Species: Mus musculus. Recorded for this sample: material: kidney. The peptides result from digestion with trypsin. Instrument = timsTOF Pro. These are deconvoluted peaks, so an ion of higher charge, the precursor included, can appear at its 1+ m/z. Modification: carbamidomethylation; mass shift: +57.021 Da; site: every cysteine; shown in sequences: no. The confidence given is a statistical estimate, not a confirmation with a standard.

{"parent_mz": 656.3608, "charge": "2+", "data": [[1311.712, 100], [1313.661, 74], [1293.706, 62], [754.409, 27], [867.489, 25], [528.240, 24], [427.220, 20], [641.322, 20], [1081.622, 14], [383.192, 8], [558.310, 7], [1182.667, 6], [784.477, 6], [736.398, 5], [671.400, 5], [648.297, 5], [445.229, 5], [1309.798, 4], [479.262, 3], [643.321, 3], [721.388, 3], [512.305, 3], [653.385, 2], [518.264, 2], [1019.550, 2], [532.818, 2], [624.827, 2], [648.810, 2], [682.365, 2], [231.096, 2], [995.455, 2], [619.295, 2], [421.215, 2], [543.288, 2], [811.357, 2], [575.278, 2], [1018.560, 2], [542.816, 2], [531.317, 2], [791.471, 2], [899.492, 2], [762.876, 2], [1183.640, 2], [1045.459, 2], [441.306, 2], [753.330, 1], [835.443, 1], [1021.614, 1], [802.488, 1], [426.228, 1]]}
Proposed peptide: ETK(hib)IILDHEK (confidence 90%)
Mods: hydroxyisobutyrylation on K3 | Chemical formula: C58H98N14O20 | Calculated mass: 1310.7082 Da | Source protein: Arginine--tRNA ligase, cytoplasmic (Rars1, Q9D0I9) | Protein positions: 561-570 | Precursor neutral mass: 1310.707 Da | Order taken from the database: D7-K10
Annotation: b2 at 231.10, b3-H2O at 427.22, int(K(hib)II) at 441.31, b3 at 445.23, int(ILDH) at 479.26, y4 at 528.24, b4 at 558.31, y5 at 641.32, b5-H2O at 653.39, b5 at 671.40, y6-H2O at 736.40, y6 at 754.41, b6 at 784.48, y7 at 867.49, b8-H2O at 1018.56, y8 at 1081.62, y9 at 1182.67, p at 1311.71